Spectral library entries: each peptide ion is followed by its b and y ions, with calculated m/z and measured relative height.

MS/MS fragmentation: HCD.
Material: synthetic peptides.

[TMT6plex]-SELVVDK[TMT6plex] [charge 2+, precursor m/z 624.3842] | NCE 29
317.202 Th, 120 "b1"
376.276 Th, 1000 "y1"
446.245 Th, 270 "b2"
491.303 Th, 230 "y2"
559.329 Th, 290 "b3"
590.371 Th, 360 "y3"
658.397 Th, 350 "b4"
689.440 Th, 280 "y4"
757.466 Th, 170 "b5"
802.524 Th, 230 "y5"
872.493 Th, 810 "b6"
931.566 Th, 110 "y6"

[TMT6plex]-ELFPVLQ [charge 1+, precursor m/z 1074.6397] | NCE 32
147.076 Th, 40 "y1"
260.160 Th, 100 "y2"
359.213 Th, 280 "b1"
456.282 Th, 130 "y4"
472.297 Th, 570 "b2"
603.350 Th, 60 "y5"
619.365 Th, 1000 "b3"
716.418 Th, 130 "b4"
815.486 Th, 330 "b5"
928.570 Th, 230 "b6"

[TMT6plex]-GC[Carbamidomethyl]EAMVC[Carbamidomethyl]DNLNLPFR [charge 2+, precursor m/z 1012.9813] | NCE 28
175.119 Th, 224 "y1"
287.192 Th, 129 "b1"
419.240 Th, 482 "y3"
447.222 Th, 153 "b2"
532.324 Th, 118 "y4"
576.265 Th, 435 "b3"
646.367 Th, 59 "y5"
647.302 Th, 306 "b4"
778.343 Th, 365 "b5"
873.494 Th, 1000 "y7"
877.411 Th, 388 "b6"
988.521 Th, 94 "y8"
1037.442 Th, 82 "b7"
1148.552 Th, 271 "y9"
1152.469 Th, 482 "b8"
1247.620 Th, 188 "y10"
1449.698 Th, 106 "y12"
1606.723 Th, 118 "b12"

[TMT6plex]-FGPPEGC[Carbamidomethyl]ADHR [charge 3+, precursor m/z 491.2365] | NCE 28
156.593 Th, 30 "y2++"
175.119 Th, 40 "y1"
214.106 Th, 10 "y3++"
249.625 Th, 30 "y4++"
312.178 Th, 270 "y2"
329.640 Th, 70 "y5++"
358.151 Th, 220 "y6++"
377.239 Th, 30 "b1"
427.205 Th, 70 "y3"
434.260 Th, 1000 "b2"
471.198 Th, 20 "y8++"
498.242 Th, 160 "y4"
519.725 Th, 20 "y9++"
531.313 Th, 130 "b3"
658.273 Th, 90 "y5"
715.294 Th, 270 "y6"
757.408 Th, 90 "b5"
814.430 Th, 60 "b6"
844.337 Th, 80 "y7"
941.389 Th, 90 "y8"

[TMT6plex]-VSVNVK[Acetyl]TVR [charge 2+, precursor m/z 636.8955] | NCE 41
175.119 Th, 1000 "y1"
274.187 Th, 150 "y2"
329.239 Th, 460 "b1"
375.235 Th, 70 "y3"
416.271 Th, 420 "b2"
515.339 Th, 270 "b3"
545.341 Th, 100 "y4"
629.382 Th, 780 "b4"
644.409 Th, 70 "y5"
728.450 Th, 250 "b5"
758.452 Th, 60 "y6"
898.556 Th, 70 "b6"
944.552 Th, 190 "y8"

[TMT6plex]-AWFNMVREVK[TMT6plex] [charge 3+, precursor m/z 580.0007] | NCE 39
301.207 Th, 570 "b1"
376.276 Th, 1000 "y1"
380.748 Th, 70 "y4++"
430.282 Th, 90 "y5++"
475.344 Th, 590 "y2"
487.287 Th, 450 "b2"
495.802 Th, 100 "y6++"
552.823 Th, 90 "y7++"
567.808 Th, 330 "b7++"
604.387 Th, 650 "y3"
626.358 Th, 290 "y8++"
632.329 Th, 220 "b8++"
634.355 Th, 390 "b3"
681.863 Th, 80 "b9++"
719.397 Th, 510 "y9++"
748.398 Th, 830 "b4"
760.488 Th, 40 "y4"
879.438 Th, 340 "b5"
978.507 Th, 70 "b6"

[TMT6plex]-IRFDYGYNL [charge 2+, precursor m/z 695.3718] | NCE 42
132.102 Th, 60 "y1"
246.145 Th, 70 "y2"
343.254 Th, 120 "b1"
381.229 Th, 1000 "b4++"
462.761 Th, 60 "b5++"
491.271 Th, 270 "b6++"
499.355 Th, 60 "b2"
572.803 Th, 110 "b7++"
629.825 Th, 90 "b8++"
646.424 Th, 20 "b3"
761.451 Th, 230 "b4"
924.514 Th, 60 "b5"
981.536 Th, 180 "b6"
1047.489 Th, 20 "y8"
1144.599 Th, 30 "b7"
1258.642 Th, 20 "b8"

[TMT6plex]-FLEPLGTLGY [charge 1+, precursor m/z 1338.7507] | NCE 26
377.239 Th, 90 "b1"
490.323 Th, 150 "b2"
510.256 Th, 10 "y5"
619.365 Th, 1000 "b3"
716.418 Th, 70 "b4"
720.393 Th, 390 "y7"
829.502 Th, 310 "b5"
849.435 Th, 50 "y8"
886.524 Th, 170 "b6"
962.519 Th, 30 "y9"
987.571 Th, 300 "b7"
1100.655 Th, 390 "b8"
1157.677 Th, 180 "b9"